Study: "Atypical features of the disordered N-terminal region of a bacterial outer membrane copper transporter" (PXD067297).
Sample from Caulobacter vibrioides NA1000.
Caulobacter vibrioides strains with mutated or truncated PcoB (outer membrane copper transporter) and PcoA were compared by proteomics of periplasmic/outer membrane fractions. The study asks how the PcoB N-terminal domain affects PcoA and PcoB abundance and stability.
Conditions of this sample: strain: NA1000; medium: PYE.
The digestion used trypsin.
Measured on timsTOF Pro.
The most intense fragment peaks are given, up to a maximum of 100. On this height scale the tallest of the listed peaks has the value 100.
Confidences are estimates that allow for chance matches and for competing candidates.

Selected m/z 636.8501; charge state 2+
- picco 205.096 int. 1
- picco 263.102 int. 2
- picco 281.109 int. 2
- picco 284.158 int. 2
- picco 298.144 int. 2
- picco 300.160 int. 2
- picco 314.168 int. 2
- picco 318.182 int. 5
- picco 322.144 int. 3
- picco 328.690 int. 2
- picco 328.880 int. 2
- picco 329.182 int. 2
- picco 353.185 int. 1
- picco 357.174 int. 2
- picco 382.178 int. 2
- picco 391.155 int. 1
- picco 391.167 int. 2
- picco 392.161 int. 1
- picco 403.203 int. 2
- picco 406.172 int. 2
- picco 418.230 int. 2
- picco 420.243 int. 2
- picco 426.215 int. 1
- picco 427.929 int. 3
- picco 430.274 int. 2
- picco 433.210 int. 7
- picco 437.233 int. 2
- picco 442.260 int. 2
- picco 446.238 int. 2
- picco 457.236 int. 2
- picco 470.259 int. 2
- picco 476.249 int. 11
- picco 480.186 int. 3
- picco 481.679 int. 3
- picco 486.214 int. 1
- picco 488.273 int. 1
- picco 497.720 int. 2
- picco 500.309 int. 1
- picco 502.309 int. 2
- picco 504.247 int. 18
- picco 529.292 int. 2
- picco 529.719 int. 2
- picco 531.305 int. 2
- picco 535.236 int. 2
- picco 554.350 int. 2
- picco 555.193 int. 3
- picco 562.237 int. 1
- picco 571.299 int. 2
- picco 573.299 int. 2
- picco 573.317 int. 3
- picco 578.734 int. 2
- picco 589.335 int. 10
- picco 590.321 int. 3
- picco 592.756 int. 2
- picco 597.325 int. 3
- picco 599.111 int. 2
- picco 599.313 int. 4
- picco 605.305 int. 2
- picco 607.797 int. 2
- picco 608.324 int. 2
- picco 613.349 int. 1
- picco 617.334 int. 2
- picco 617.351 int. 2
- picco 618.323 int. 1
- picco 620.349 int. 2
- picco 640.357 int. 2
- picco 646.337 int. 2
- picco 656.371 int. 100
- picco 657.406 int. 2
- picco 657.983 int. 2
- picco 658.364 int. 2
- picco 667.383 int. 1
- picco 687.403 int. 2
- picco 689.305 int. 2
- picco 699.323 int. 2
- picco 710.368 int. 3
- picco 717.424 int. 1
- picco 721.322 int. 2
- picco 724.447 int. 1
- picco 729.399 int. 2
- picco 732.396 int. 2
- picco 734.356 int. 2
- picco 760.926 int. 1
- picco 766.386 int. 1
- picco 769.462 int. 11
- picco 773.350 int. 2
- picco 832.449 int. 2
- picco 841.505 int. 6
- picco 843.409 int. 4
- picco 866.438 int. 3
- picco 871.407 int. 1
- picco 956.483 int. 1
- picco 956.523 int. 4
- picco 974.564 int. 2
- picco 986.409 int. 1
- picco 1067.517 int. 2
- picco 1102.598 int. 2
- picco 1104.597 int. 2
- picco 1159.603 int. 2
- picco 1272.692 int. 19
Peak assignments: 430.274: y4 | 656.371: y6 +PE | 328.690: y6^2 | 769.462: y7 +I | 1102.598: y10 +FDA | 1159.603: y11 +G | 318.182: b3 +IGF | 433.210: b4 +D | 504.247: b5 +A | 617.334: b6 +I | 843.409: b8 +PE | 571.299: y11-18^2 | 599.313: b6-18 | 476.249: a5 | 589.335: a6 | 1272.692: prec | 205.096: internal-GF | 263.102: internal-FD
Best hit: IGFDAIPEALAR, 99%
PTMs: none
Elemental formula: C58H93N15O17
Calculated monoisotopic mass: 1271.6874 Da
Mass error: -1.4 ppm
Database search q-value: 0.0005
Protein: Inositol ABC transporter, periplasmic inositol-binding protein IbpA (ibpA, A0A0H3C834)
Location: 255-266
Neutral mass: 1271.686 Da
Residues the ladder does not order: P7-E8, A9-R12